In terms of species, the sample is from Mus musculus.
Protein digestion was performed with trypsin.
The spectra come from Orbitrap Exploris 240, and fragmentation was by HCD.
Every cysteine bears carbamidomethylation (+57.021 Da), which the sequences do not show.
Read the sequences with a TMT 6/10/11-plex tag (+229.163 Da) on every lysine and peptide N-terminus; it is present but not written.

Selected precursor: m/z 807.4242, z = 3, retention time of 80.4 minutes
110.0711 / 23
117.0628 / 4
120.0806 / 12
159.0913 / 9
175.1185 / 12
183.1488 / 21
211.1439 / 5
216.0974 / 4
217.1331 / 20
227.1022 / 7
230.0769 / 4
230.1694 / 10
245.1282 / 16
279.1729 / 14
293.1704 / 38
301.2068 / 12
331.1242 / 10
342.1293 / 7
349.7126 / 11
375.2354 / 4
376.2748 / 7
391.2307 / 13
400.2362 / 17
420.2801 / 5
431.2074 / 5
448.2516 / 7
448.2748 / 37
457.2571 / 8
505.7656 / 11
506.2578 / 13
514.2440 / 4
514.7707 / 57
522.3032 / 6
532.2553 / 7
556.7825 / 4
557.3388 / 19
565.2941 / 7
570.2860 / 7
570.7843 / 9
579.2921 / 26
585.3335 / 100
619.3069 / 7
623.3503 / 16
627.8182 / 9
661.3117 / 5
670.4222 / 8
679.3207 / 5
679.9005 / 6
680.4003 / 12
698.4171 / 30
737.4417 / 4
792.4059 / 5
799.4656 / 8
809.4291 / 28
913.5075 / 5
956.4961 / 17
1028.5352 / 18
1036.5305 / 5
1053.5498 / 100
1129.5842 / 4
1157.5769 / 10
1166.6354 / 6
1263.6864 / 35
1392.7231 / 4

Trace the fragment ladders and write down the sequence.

For precursor m/z 807.4242 and charge 3+: neutral mass 2419.251 Da.

For the y series, read from the C-terminus and start from water plus a proton (19.018):
y1 175.1185: +156.1007 = R
y3 375.2354: +200.1169 = a gap (could be L/I + S, or T + V, in either order)
y4 522.3032: +147.0678 = F
y5 623.3503: +101.0471 = T
y6 809.4291: +186.0788 = W
y7 956.4961: +147.0670 = F
y8 1053.5498: +97.0537 = P
y9 1166.6354: +113.0856 = L/I
y10 1263.6864: +97.0510 = P
y11 1392.7231: +129.0367 = E
Going from the last y ion to the whole peptide (MH+): 1027.53 = residues left unassigned

b series from the N-terminal end, starting value H+ (1.007):
b1 301.2068: +300.1995 = A with the terminal +229.16
b2 448.2748: +147.0680 = F
b3 585.3335: +137.0587 = H
b4 698.4171: +113.0836 = L/I
b5 799.4656: +101.0485 = T
b6 913.5075: +114.0419 = N
b7 1028.5352: +115.0277 = D
b8 1157.5769: +129.0417 = E

Combined: AFHLTNDEPLPFWTF{200.1169}R. These steps give only the mass of each gap. L stands for leucine or isoleucine, which have the same mass.

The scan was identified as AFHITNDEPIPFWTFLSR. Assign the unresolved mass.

- LS: calculated 200.116, observed 200.1169
Total: 2419.253 Da calculated, 2419.251 Da from the precursor.

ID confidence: secure, 99%
Peak annotations: [(110.0711, "Imm-H"), (120.0806, "Imm-F"), (159.0913, "Imm-W"), (175.1185, "y1"), (183.1488, "int(PI-CO)"), (211.1439, "int(PI)"), (216.0974, "int(TN)"), (217.1331, "int(PF-CO)"), (227.1022, "int(EP)"), (230.0769, "int(ND)"), (230.1694, "cleaved tag"), (245.1282, "int(PF)"), (293.1704, "b3(2+)"), (301.2068, "b1"), (331.1242, "int(TND)"), (342.1293, "int(DEP)"), (349.7126, "b4(2+)"), (375.2354, "y3"), (391.2307, "b5-H2O(2+)"), (400.2362, "b5(2+)"), (420.2801, "a2"), (431.2074, "int(PFW)"), (448.2516, "b6-H2O(2+)"), (448.2748, "b2"), (457.2571, "b6(2+)"), (505.7656, "b7-H2O(2+)"), (506.2578, "b7-NH3(2+)"), (514.7707, "b7(2+)"), (522.3032, "y4"), (532.2553, "int(PFWT)"), (557.3388, "a3"), (570.2860, "b8-H2O(2+)"), (570.7843, "b8-NH3(2+)"), (579.2921, "b8(2+)"), (585.3335, "b3"), (619.3069, "b9-NH3(2+)"), (623.3503, "y5"), (627.8182, "b9(2+)"), (670.4222, "a4"), (679.3207, "int(PFWTF)"), (680.4003, "b4-H2O"), (698.4171, "b4"), (792.4059, "y6-NH3"), (799.4656, "b5"), (809.4291, "y6"), (913.5075, "b6"), (956.4961, "y7"), (1028.5352, "b7"), (1036.5305, "y8-NH3"), (1053.5498, "y8"), (1129.5842, "a8"), (1157.5769, "b8"), (1166.6354, "y9"), (1263.6864, "y10"), (1392.7231, "y11")]